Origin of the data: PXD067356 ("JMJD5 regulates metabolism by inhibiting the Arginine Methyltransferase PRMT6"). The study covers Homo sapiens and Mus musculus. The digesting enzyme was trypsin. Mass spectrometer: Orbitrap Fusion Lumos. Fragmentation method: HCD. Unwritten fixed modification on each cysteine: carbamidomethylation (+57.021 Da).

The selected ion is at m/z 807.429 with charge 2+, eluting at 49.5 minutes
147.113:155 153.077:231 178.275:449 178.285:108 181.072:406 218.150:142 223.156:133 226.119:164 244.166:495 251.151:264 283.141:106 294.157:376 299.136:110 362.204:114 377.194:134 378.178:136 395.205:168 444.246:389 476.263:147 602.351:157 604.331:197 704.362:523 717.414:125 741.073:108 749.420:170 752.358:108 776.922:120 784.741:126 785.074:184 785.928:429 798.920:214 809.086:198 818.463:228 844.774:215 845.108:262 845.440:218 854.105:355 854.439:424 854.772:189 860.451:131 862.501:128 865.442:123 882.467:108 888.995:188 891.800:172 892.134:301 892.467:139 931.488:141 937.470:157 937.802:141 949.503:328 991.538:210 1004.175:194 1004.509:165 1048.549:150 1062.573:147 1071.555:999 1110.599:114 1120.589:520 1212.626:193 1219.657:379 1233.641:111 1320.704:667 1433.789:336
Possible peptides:
1. [Carbamyl]-HLTVEELFGTSLPK (fairly high, 85%)
Formula: C73H116N18O23 | Calculated monoisotopic mass: 1612.8461 Da | Intensity explained: 34% | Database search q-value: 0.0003 | Measured neutral mass: 1612.843 Da
Ions assigned:
147.113 155 y(1)
153.077 231 a(1)
178.275 449 unassigned
178.285 108 unassigned
181.072 406 b(1)
218.150 142 unassigned
223.156 133 unassigned
226.119 164 unassigned
244.166 495 y(2)
251.151 264 unassigned
283.141 106 unassigned
294.157 376 b(2)
299.136 110 unassigned
362.204 114 unassigned
377.194 134 b(3)-H2O
378.178 136 unassigned
395.205 168 b(3)
444.246 389 unassigned
476.263 147 b(4)-H2O
602.351 157 y(6)
604.331 197 unassigned
704.362 523 unassigned
717.414 125 unassigned
741.073 108 unassigned
749.420 170 y(7)
752.358 108 b(6)
776.922 120 unassigned
784.741 126 unassigned
785.074 184 unassigned
785.928 429 unassigned
798.920 214 precursor-NH3++
809.086 198 unassigned
818.463 228 unassigned
844.774 215 unassigned
845.108 262 unassigned
845.440 218 unassigned
854.105 355 unassigned
854.439 424 unassigned
854.772 189 unassigned
860.451 131 unassigned
862.501 128 y(8)
865.442 123 b(7)
882.467 108 unassigned
888.995 188 unassigned
891.800 172 unassigned
892.134 301 unassigned
892.467 139 unassigned
931.488 141 unassigned
937.470 157 unassigned
937.802 141 unassigned
949.503 328 unassigned
991.538 210 y(9)
1004.175 194 unassigned
1004.509 165 unassigned
1048.549 150 unassigned
1062.573 147 unassigned
1071.555 999 unassigned
1110.599 114 unassigned
1120.589 520 y(10)
1212.626 193 unassigned
1219.657 379 y(11)
1233.641 111 unassigned
1320.704 667 y(12)
1433.789 336 y(13)